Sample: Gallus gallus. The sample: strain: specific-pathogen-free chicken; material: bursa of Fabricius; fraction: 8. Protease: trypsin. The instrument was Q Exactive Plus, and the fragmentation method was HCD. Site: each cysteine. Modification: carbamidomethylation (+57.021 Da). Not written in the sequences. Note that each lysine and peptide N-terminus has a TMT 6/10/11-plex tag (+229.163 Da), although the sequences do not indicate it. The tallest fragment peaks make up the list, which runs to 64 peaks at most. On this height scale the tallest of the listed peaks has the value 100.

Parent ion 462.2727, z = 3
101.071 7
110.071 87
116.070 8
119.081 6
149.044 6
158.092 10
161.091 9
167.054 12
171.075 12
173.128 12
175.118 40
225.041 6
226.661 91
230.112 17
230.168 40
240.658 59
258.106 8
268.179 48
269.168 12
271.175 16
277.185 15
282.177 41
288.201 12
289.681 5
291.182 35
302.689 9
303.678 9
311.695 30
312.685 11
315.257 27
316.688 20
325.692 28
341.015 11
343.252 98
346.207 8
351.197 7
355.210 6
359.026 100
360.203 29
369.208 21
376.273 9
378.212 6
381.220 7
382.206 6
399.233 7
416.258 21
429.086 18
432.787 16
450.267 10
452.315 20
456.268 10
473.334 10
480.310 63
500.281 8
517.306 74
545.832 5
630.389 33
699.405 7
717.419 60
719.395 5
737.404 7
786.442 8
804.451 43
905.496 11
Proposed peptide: LHTSSLTQIR (confidence 0.90)
Theoretical neutral mass: 1383.8037 Da | Mass error: -5.4 ppm | Explained intensity: 61% | Backbone bonds with an ion: 9 of 9 | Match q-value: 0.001 | Organism: Gallus gallus | Observed mass: 1383.796 Da
Marked peaks:
y1: 175.118
y2: 288.201
y3: 416.258
y4: 517.306
y5: 630.389
y6: 717.419
y7: 804.451
y8: 905.496
b1: 343.252
b2: 480.310
b2²⁺: 240.658
b3²⁺: 291.182
b5²⁺: 378.212
y1-NH3: 158.092
y2-NH3: 271.175
y3-NH3: 399.233
y4-NH3: 500.281
y6-H2O: 699.405
y7-H2O: 786.442
b3-H2O²⁺: 282.177
b4-H2O²⁺: 325.692
b5-H2O: 737.404
b5-H2O²⁺: 369.208
a1: 315.257
a2: 452.315
precursor-H2O³⁺: 456.268
int TQ: 230.112
immonium Q: 101.071
immonium H: 110.071
tag ion: 230.168